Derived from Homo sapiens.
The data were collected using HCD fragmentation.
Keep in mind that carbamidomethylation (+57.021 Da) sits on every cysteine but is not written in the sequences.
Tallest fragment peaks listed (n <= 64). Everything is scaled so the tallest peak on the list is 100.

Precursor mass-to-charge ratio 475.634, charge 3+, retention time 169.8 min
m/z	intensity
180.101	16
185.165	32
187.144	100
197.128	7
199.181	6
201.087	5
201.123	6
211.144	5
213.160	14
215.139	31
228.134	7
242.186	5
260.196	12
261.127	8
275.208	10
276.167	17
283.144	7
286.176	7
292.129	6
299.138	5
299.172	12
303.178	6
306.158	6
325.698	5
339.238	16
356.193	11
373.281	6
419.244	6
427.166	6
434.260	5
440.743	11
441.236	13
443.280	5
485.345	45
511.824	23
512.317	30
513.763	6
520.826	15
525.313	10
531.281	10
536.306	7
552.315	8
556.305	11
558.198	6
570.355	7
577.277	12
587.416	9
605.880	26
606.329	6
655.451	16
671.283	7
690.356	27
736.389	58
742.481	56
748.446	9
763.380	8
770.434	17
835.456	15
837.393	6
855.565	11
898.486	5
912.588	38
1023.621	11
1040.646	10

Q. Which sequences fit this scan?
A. TLAVQGISGLPLKK
Confidence: 99%

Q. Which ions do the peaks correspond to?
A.
mz,ion
187.144,a(2)
197.128,b(2)-H2O
201.123,int(IS)
211.144,int(LP)
215.139,b(2)
228.134,int(VQ)
242.186,int(LK)
275.208,y(2)
286.176,b(3)
299.172,int(AVQ)
339.238,int(PLK)
356.193,int(AVQG)
485.345,y(4)
511.824,y(10)-H2O++
512.317,y(10)-NH3++
520.826,y(10)++
552.315,b(6)-H2O
605.880,y(12)++
655.451,y(6)
742.481,y(7)
770.434,b(8)
855.565,y(8)
912.588,y(9)
1023.621,y(10)-NH3
1040.646,y(10)